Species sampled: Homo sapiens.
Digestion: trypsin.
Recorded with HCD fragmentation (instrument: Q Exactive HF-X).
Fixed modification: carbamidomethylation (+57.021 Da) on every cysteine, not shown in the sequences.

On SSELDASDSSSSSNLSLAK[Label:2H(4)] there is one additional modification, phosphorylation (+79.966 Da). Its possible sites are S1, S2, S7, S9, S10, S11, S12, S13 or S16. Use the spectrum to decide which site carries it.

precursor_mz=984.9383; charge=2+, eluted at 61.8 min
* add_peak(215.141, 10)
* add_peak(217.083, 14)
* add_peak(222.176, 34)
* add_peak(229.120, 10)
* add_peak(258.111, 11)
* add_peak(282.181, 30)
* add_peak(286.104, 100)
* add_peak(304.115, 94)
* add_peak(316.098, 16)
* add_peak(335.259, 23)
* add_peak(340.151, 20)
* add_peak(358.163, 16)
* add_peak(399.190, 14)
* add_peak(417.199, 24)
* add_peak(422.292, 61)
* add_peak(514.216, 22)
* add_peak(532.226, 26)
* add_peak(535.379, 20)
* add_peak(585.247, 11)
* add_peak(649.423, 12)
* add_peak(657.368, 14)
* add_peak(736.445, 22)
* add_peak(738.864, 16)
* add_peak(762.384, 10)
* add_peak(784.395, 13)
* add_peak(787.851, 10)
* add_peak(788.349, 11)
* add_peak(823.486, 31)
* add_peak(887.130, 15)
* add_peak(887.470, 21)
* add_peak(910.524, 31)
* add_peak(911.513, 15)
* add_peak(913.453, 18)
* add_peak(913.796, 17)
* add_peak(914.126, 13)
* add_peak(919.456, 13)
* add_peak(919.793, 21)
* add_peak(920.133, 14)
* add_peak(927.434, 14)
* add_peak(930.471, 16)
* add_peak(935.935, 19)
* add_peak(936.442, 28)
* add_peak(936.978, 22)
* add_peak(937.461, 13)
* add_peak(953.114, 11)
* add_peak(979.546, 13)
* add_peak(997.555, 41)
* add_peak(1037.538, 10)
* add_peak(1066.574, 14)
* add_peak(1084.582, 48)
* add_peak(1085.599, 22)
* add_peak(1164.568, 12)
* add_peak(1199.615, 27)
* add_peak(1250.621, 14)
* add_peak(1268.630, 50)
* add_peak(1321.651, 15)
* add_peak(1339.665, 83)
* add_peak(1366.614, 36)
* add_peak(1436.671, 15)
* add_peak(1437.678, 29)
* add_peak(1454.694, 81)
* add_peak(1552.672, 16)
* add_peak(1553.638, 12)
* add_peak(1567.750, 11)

y11 at 1084.582 and y12 at 1199.615 can be matched with the modification on S7, but not with it on S9. With the modification on S7 there is a fit to y10 at 997.555, y11 at 1084.582 and y12 at 1199.615; with it on S10 there is not. Compatible with y9 at 910.524, y10 at 997.555 and y11 at 1084.582: S7. Not compatible: S11. The modification is placed on S7, which gives SSELDAS[Phospho]DSSSSSNLSLAK[Label:2H(4)].

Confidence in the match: 95%
What each peak is:
y2: 222.176
y3: 335.259
y4: 422.292
y5: 535.379
y6: 649.423
y7: 736.445
y8: 823.486
y9: 910.524
y10: 997.555
y11: 1084.582
y12: 1199.615
y13: 1366.614
y15: 1552.672
b3: 304.115
b4: 417.199
b5: 532.226
y10-H2O: 979.546
y11-H2O: 1066.574
y13-H3PO4: 1268.630
y14-H3PO4: 1339.665
y15-H3PO4: 1454.694
y16-H3PO4++: 784.395
b3-H2O: 286.104
b4-H2O: 399.190
b5-H2O: 514.216
b6-H2O: 585.247
precursor-H3PO4++: 935.935
internal SE: 217.083
internal LD: 229.120
internal ELD-H2O: 340.151
internal ELD: 358.163
precursor-H3PO4++ M+1: 936.442